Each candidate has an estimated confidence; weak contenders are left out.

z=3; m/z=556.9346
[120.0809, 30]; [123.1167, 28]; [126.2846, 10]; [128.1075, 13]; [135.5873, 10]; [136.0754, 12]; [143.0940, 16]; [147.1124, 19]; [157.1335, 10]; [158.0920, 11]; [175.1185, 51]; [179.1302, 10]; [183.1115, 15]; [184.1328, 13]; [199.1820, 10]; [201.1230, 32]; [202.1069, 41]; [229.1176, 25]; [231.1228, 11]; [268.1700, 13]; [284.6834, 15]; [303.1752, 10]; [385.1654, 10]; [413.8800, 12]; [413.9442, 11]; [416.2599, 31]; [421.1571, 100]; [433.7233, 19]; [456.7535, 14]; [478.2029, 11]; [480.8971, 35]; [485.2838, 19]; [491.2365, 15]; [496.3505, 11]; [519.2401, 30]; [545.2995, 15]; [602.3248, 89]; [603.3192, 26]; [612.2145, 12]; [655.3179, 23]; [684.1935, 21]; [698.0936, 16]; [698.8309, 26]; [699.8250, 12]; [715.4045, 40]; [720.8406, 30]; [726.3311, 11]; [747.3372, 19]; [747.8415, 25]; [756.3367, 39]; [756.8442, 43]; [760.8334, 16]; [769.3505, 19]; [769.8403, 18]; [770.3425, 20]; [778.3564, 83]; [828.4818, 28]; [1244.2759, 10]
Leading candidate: IDMNLTDLLGELQR with a calcium ion in place of two protons (+37.947 Da) (unlocalised)
P(correct): 0.90
Fragment annotation: y5 (602.3248), y13++ (778.3564), y1 (175.1185), y6 (715.4045), y12+++ (480.8971), a2 (201.1230), y3 (416.2599), y13+++ (519.2401), y12++ (720.8406), y7 (828.4818), b2 (229.1176), y11++ (655.3179), y13-NH3++ 13C (770.3425), y13-H2O++ (769.3505), y13-NH3++ (769.8403), y8++ (491.2365), y4 (545.2995), y1-NH3 (158.0920), y2 (303.1752)

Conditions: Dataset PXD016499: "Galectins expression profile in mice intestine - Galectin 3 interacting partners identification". Sampled organism(s): Mus musculus. Sample details: strain: C57BL/6; material: jejunum enterocytes. Proteins were cut into peptides with trypsin. The data were collected using HCD fragmentation.